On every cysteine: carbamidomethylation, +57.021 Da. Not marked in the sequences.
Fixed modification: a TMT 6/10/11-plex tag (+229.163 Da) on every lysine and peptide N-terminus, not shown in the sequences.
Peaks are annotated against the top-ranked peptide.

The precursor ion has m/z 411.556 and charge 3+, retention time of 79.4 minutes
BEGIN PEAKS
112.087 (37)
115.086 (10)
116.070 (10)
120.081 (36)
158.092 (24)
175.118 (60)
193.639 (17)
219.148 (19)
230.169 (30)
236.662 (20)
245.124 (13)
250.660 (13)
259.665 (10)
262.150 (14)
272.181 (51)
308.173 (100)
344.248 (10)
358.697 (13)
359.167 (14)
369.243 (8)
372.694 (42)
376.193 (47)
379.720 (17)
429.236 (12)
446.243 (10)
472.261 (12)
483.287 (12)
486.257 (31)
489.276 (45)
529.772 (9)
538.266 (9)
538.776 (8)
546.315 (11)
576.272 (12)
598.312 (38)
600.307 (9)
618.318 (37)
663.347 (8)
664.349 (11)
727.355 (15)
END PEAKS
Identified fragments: 175.118 is y1 +R | 262.150 is y2 +S | 376.193 is y3 +N | 489.276 is y4 +L | 618.318 is y5 +E | 193.639 is b1 2+ +R | 250.660 is b2 2+ +N | 308.173 is b3 2+ +D | 372.694 is b4 2+ +E | 429.236 is b5 2+ +L | 486.257 is b6 2+ +N | 529.772 is b7 2+ +S | 158.092 is y1-NH3 | 245.124 is y2-NH3 | 359.167 is y3-NH3 | 600.307 is y5-H2O | 483.287 is b2-NH3 | 598.312 is b3-NH3 | 727.355 is b4-NH3 | 112.087 is imm. R-NH3 | 230.169 is intact tag
Peptide: RNDELNSR
Est. probability: 0.99
Also possible: none close
Elemental formula: C46[13C]4H86N17[15N]O18
Theoretical neutral mass: 1231.6472 Da
Intensity explained: 68%
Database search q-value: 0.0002
From protein: Thioredoxin domain-containing protein (CHLRE_02g093750v5, A0A2K3E1G0)
Location: 279-286
Species: Chlamydomonas reinhardtii
Observed mass: 1231.646 Da
Residues whose order the peaks leave open: none

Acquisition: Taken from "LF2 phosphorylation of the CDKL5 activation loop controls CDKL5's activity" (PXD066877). Sample organism: Chlamydomonas reinhardtii. Experimental condition: method: TMT 6-plex, Q Exactive Plus. The proteins were cleaved with trypsin. Fragment ions were generated by HCD.